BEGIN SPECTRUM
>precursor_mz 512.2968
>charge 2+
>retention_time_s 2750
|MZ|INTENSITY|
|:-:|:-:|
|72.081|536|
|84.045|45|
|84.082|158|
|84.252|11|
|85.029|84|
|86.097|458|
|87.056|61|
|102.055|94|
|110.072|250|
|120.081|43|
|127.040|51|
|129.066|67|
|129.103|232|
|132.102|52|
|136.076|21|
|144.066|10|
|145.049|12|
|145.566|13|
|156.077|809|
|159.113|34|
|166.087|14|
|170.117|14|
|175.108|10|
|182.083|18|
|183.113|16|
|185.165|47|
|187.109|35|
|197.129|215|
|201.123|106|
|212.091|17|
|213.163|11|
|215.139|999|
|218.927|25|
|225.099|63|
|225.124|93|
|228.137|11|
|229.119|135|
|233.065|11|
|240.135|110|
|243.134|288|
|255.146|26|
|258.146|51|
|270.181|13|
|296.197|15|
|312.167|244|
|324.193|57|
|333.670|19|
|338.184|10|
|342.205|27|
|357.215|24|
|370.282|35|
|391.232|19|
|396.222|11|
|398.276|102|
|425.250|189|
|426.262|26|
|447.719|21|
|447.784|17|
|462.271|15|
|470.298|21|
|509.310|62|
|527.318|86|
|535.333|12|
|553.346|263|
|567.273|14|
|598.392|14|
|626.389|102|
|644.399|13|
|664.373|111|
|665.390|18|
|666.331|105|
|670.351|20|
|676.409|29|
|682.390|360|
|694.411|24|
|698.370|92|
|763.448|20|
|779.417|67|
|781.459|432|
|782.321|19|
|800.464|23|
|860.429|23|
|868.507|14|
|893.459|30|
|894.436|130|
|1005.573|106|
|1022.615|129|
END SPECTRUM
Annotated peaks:
- 156.077: y_1 +H
- 255.146: y_2 +V
- 312.167: y_3 +G
- 425.250: y_4 +I
- 553.346: y_5 +K
- 682.390: y_6 +E
- 781.459: y_7 +V
- 391.232: y_7²⁺
- 243.134: b_2 +EI
- 342.205: b_3 +V
- 868.507: b_8
- 664.373: y_6-H2O
- 763.448: y_7-H2O
- 225.124: b_2-H2O
- 324.193: b_3-H2O
- 694.411: b_6-H2O
- 102.055: a_1
- 215.139: a_2
- 201.123: int(VE-CO)
- 229.119: int(VE)
- 240.135: int(EK-H2O)
- 258.146: int(EK)
- 270.181: int(IGV)
- 357.215: int(VEK)
- 398.276: int(KIGV)
- 470.298: int(IVEK)
- 72.081: imm. V
- 84.045: imm. E-H2O
- 84.082: imm. K-NH3
- 86.097: imm. L/I
- 110.072: imm. H
Hits:
1. EIVEKIGVH (99%)
Modified residues: none
Theoretical neutral mass: 1022.5760 Da
Mass error: +2.9 ppm
Bonds covered: 7 of 8
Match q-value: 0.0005
Species: Homo sapiens
Stretches of unproven order: E1-I2
Looks chimeric with: SHIRGDINI, charge 2, m/z 512.78; its peaks: y_1 132.102, b_2 225.099, b_3 338.184, b_6 666.331, b_7 779.417, y_7 800.464, b_8 893.459

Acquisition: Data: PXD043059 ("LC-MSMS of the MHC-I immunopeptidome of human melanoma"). The sample was prepared from Homo sapiens. The study maps the MHC class I immunopeptidome of human melanoma to identify tumor antigens for immunotherapy. HLA class I-bound peptides were immunopurified and sequenced by LC-MS/MS, and the peptides were identified against sample-specific databases built from RNA-sequencing. The deposited runs come from several melanoma samples (cell lines or tumor tissues), each injected once or twice, with no treatment groups. Which protease was used? None; the peptides were measured undigested. Measured on orbitrap.